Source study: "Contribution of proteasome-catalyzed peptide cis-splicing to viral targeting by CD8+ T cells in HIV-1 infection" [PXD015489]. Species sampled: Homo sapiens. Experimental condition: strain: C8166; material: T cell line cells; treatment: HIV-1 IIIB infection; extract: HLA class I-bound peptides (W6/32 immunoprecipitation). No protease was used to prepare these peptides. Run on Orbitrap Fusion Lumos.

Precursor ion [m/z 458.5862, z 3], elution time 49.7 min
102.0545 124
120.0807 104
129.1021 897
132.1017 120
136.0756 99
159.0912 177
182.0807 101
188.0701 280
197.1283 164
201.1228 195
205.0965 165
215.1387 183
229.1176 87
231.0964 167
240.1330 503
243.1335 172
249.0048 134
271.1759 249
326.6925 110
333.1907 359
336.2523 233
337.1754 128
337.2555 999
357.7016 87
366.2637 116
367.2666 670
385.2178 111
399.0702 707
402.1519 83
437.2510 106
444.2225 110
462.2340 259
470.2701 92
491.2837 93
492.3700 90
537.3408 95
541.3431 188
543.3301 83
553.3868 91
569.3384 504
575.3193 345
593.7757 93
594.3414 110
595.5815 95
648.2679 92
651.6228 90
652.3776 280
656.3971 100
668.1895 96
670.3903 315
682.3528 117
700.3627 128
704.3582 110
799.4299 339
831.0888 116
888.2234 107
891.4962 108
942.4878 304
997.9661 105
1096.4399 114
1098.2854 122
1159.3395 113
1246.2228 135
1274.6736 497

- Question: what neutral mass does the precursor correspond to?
  Neutral mass = 3 × (m/z − 1.00728) = 1372.737 Da.

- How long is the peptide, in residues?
  11 amino acid residues.

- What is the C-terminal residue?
  The residue is tryptophan (W).

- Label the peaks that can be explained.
  102.0545 [imm. E]; 159.0912 [imm. W]; 201.1228 [a2]; 205.0965 [y1]; 229.1176 [b2]; 326.6925 [b6-H2O++]; 333.1907 [y2]; 385.2178 [b3]; 444.2225 [y3-H2O]; 462.2340 [y3]; 470.2701 [internal ERLA]; 541.3431 [a5]; 569.3384 [b5]; 575.3193 [y4]; 652.3776 [b6-H2O]; 670.3903 [b6]; 704.3582 [y5]; 799.4299 [b7]; 1274.6736 [y10]

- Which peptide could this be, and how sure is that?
  VERLATELEKW
Probability correct: 99%

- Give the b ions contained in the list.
  b2, b3, b5, b6 and b7.

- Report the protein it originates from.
  Kinesin-like protein KIF20B (KIF20B, Q96Q89), residues 1402 to 1412.